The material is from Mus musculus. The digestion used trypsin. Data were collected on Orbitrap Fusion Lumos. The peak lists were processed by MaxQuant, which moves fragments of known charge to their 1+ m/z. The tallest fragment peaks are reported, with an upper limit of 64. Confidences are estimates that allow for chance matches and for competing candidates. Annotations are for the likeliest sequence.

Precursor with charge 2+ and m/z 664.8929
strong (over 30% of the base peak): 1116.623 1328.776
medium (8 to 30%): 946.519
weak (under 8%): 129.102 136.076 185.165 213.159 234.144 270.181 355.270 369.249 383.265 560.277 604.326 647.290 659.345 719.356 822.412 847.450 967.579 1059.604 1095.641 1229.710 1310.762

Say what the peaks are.
129.102,y1-H2O
185.165,a2
213.159,b2
234.144,y2
270.181,b3
355.270,a4
383.265,b4
604.326,y5
719.356,y6
847.450,y7
946.519,y8
967.579,b9
1059.604,y9
1095.641,b10
1116.623,y10
1229.710,y11
1328.776,parent

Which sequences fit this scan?
VIGIVKDEIQSK
Confidence: 0.99